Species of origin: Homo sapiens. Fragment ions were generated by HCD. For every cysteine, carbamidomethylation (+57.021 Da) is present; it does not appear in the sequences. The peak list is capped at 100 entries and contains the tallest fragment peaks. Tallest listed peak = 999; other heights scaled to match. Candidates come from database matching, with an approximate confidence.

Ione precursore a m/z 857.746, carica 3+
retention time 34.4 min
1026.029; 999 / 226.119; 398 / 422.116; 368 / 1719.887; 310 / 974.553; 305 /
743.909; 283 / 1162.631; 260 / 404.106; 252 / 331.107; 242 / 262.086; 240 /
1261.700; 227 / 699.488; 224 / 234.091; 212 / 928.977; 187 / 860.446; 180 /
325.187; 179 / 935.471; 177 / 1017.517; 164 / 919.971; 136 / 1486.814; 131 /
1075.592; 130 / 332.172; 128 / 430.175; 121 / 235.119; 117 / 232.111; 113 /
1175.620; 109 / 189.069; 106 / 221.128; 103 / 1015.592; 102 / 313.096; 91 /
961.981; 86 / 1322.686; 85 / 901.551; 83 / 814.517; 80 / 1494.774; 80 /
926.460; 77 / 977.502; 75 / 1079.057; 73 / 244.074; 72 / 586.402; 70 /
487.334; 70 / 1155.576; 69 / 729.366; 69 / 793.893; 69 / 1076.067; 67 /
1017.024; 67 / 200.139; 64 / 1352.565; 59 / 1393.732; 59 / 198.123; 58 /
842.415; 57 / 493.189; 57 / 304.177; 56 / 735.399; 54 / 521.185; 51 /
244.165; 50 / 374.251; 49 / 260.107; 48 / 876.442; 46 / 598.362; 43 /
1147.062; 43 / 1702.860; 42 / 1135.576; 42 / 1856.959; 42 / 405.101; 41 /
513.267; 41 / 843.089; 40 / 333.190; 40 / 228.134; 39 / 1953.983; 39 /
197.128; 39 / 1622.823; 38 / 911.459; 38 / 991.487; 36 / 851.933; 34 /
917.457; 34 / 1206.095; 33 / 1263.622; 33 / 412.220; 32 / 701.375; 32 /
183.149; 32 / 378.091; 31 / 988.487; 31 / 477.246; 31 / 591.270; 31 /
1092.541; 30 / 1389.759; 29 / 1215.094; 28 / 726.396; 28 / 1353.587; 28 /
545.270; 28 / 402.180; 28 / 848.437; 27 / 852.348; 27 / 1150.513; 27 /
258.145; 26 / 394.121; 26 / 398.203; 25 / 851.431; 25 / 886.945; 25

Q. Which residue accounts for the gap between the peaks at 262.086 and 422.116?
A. They sit 160.030 apart, and that matches cysteine (C) with carbamidomethylation (residue mass 160.031).

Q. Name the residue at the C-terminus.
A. Lysine, symbol K.

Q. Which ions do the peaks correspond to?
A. 374.251 y3 +RAK, 487.334 y4 +I, 586.402 y5 +V, 699.488 y6 +L, 814.517 y7 +D, 901.551 y8 +S, 1015.592 y9 +N, 1175.620 y10 +C, 1322.686 y11 +F, 1393.732 y12 +A, 1494.774 y13 +T, 1622.823 y14 +Q, 1719.887 y15 +P, 860.446 y15++, 1856.959 y16 +H, 928.977 y16++, 1953.983 y17 +P, 977.502 y17++, 1026.029 y18++ +P, 1155.576 y20++ +CV, 1206.095 y21++ +T, 262.086 b2 +CT, 422.116 b3 +C, 521.185 b4 +V, 852.348 b7 +PPH, 200.139 y2-H2O, 1702.860 y15-NH3, 851.933 y15-NH3++, 919.971 y16-H2O++, 1017.024 y18-H2O++, 1017.517 y18-NH3++, 1147.062 y20-NH3++, 244.074 b2-H2O, 404.106 b3-H2O, 234.091 a2, 394.121 a3, 493.189 a4, 197.128 int(VP), 198.123 int(PQ-CO), 226.119 int(PQ), 232.111 int(CV-CO), 235.119 int(PH), 260.107 int(CV), 332.172 int(PPH), 398.203 int(PQTA), 545.270 int(PQTAF)

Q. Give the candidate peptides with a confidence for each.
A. {"CTCVPPHPQTAFCNSDLVIRAK": "99%"}